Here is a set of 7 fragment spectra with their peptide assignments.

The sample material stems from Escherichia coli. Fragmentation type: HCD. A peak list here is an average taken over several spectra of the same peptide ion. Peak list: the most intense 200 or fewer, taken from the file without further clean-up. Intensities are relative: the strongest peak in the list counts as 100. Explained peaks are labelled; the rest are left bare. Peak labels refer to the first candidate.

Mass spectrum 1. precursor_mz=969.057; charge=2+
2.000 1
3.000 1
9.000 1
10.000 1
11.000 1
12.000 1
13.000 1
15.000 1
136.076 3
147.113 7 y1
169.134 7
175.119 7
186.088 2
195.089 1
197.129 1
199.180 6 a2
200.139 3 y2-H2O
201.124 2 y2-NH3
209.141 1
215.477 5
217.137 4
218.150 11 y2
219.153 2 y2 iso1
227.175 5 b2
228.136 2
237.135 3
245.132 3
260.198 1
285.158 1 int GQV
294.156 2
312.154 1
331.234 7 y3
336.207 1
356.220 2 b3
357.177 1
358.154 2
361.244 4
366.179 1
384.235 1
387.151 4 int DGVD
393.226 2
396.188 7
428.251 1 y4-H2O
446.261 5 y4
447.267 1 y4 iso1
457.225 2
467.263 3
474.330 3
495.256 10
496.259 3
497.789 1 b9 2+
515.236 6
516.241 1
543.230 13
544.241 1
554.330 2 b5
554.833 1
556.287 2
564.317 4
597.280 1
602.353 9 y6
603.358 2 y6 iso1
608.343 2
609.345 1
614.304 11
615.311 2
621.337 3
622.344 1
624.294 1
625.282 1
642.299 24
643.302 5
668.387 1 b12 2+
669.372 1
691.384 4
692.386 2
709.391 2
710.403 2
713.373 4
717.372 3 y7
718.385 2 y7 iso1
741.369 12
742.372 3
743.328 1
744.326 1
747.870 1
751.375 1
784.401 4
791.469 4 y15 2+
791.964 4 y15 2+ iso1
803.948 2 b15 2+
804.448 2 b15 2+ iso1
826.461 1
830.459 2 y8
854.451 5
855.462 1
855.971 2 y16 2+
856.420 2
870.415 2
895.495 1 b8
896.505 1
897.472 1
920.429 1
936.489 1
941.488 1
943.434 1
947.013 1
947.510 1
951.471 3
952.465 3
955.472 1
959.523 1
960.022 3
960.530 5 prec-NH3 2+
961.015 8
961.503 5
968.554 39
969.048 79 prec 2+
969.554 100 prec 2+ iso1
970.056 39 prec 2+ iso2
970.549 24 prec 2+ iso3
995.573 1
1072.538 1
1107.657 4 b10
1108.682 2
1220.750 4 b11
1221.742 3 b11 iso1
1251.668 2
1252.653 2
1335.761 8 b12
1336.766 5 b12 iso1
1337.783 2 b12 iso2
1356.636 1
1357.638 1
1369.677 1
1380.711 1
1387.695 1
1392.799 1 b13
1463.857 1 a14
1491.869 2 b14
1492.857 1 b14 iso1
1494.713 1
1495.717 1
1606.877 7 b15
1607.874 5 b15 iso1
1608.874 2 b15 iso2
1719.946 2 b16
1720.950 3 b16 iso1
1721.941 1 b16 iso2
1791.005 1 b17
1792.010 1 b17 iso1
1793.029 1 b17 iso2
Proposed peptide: LIEPTRGQVLIDGVDIAK (prob. 99%)

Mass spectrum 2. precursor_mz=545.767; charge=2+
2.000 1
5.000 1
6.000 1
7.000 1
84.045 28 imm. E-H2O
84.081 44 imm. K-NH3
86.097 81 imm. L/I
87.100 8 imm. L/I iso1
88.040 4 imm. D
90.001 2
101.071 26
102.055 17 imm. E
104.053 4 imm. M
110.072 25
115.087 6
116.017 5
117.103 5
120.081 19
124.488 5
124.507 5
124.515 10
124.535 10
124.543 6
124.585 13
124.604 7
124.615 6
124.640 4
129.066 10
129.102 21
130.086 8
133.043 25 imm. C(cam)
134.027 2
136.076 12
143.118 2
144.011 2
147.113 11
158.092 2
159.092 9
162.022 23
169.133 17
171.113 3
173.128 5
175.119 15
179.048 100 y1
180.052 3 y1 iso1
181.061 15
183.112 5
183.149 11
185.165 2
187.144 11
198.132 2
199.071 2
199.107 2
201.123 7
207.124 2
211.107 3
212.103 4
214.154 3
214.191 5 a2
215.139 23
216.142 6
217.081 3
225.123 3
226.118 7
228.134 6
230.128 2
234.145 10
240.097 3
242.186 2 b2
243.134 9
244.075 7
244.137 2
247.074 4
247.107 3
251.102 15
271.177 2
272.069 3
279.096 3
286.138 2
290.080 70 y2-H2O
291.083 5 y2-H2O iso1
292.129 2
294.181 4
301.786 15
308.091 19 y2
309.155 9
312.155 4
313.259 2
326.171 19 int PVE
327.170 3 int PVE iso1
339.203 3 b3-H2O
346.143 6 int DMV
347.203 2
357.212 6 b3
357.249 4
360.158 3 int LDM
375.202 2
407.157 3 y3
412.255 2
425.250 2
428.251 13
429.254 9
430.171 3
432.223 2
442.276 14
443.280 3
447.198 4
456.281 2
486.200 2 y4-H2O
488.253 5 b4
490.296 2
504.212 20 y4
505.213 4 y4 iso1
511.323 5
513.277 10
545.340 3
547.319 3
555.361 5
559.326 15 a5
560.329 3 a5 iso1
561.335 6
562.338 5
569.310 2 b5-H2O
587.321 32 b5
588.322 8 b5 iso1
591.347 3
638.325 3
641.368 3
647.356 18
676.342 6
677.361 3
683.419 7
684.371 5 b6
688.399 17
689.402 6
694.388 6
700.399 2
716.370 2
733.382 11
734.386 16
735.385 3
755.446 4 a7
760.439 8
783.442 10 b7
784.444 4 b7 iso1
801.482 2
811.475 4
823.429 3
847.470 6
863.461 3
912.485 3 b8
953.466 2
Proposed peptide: KLDMVPVEC(cam) (prob. 99%)

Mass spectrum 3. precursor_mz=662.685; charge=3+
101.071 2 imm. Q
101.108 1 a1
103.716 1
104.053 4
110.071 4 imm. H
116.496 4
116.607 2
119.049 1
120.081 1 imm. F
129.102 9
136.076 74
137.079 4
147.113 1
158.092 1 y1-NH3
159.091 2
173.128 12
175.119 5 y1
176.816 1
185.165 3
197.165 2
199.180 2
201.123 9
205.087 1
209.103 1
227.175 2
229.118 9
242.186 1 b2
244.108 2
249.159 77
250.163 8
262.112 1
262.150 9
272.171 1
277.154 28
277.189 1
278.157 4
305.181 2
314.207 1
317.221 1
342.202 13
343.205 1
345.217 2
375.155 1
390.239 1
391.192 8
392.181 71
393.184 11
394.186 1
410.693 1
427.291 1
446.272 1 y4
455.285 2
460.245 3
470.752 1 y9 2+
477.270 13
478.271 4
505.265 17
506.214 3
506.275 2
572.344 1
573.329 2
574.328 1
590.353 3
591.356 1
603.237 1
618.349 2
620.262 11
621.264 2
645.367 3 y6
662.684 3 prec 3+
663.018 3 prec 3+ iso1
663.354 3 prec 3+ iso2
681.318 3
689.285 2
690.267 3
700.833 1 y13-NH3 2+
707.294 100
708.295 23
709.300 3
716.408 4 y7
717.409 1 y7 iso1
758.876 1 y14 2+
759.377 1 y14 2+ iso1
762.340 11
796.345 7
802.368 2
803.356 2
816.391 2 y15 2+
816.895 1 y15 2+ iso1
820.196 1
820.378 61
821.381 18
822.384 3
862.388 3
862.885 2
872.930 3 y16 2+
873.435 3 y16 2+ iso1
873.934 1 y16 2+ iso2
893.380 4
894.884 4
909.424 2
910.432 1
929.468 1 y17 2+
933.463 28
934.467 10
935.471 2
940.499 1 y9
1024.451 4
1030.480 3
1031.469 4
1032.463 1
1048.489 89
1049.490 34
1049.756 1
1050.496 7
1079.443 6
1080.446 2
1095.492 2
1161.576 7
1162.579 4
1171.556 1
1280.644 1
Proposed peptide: KLLDVQSFDSHAAQSLAR (prob. 90%)

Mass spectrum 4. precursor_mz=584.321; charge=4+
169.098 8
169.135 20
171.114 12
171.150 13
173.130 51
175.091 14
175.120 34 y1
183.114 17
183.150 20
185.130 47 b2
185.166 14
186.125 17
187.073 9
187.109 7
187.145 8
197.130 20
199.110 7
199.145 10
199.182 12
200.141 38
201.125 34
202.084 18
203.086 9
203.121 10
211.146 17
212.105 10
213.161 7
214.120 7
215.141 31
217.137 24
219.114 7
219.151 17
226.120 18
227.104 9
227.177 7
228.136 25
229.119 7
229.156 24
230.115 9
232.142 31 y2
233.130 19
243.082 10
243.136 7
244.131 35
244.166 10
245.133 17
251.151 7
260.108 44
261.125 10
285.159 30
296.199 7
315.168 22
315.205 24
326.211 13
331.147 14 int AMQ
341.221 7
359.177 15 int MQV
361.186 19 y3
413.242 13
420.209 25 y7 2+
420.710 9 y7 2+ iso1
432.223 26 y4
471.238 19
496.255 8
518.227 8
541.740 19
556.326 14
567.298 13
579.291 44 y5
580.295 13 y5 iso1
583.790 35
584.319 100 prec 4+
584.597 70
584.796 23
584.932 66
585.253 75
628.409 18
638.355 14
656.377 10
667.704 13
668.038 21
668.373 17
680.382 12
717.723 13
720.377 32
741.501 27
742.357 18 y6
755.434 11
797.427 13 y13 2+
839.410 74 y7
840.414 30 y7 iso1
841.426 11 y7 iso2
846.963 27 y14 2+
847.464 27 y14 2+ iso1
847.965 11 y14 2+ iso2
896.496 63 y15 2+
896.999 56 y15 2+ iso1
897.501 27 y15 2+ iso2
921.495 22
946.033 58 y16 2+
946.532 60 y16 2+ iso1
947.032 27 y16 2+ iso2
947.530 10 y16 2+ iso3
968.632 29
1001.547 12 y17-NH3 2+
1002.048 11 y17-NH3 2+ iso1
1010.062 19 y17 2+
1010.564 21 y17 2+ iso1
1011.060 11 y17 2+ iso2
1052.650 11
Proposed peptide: LAMQVVVLRDKLEPYFAEGR (prob. 99%)

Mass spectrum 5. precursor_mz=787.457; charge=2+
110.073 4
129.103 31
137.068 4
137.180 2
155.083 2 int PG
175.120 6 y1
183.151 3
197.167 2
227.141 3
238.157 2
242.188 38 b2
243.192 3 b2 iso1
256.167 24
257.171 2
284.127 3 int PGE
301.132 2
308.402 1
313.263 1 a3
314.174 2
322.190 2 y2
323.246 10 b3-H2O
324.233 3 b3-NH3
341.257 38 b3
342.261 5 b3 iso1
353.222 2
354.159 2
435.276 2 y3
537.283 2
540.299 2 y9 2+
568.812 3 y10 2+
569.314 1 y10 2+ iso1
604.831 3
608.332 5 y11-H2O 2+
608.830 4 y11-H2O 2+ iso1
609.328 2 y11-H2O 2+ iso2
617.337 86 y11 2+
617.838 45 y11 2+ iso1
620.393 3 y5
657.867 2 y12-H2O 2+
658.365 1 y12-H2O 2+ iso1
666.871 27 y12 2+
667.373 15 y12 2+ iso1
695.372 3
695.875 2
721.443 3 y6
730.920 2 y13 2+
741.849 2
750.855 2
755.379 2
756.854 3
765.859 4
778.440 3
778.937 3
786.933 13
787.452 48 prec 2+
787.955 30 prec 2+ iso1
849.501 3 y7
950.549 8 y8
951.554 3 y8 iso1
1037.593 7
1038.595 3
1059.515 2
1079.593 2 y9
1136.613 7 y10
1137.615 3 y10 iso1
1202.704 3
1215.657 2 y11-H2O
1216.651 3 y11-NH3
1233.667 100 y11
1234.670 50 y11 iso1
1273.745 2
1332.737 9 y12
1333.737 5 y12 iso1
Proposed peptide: LKVPGETQTGKLFR (prob. 99%)

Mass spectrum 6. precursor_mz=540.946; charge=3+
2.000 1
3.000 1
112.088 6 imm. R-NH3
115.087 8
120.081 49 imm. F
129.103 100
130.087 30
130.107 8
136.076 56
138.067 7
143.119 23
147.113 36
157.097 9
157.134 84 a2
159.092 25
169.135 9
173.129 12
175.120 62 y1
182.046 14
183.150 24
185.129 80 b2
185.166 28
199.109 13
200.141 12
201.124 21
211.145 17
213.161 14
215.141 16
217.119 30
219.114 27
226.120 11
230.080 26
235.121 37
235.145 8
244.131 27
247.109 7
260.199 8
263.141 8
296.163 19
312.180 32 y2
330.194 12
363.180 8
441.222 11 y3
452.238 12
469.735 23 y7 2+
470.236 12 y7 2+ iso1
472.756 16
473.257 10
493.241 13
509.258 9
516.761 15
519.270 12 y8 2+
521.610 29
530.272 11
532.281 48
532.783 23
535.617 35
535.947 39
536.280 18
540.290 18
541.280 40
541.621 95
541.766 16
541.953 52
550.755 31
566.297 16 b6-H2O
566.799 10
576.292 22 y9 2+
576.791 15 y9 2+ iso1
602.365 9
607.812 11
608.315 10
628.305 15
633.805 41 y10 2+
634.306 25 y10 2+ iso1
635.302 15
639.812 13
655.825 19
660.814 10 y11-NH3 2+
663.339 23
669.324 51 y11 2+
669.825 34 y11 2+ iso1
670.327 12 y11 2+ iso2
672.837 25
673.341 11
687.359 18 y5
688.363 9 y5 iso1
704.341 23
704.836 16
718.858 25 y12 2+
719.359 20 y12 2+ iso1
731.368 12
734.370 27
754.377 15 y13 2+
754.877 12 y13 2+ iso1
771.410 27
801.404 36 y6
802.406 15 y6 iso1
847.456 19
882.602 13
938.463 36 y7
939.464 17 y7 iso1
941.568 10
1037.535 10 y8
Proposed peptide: LAVAN(deam)NVHNFVEHR (prob. 85%); or LAVANN(deam)VHNFVEHR (prob. 10%)
Localization is not certain.

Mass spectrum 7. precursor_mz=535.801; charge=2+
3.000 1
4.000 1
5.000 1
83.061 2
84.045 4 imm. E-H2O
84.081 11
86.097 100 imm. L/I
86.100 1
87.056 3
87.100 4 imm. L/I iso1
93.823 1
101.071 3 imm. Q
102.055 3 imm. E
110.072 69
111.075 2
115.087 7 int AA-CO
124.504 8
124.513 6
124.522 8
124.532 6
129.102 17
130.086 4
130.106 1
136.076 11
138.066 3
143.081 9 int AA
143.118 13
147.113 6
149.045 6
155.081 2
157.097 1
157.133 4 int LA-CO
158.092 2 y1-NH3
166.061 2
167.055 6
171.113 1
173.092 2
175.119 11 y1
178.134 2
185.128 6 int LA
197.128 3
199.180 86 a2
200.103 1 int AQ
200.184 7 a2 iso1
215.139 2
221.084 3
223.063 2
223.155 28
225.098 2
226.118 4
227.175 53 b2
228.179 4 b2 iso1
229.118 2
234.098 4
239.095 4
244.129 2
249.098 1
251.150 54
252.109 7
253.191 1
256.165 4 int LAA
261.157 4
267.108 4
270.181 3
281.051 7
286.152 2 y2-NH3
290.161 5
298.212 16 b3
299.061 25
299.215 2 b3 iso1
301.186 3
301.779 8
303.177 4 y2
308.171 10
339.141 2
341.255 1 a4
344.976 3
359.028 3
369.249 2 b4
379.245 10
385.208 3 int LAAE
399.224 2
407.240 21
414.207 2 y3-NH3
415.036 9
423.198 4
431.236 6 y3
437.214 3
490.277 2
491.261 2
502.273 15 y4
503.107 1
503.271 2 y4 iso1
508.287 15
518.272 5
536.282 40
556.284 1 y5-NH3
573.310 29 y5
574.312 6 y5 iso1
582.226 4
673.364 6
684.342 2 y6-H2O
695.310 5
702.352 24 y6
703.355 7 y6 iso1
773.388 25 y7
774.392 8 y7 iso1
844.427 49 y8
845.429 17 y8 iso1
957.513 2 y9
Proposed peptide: LLAAEAAQQR (prob. 99%)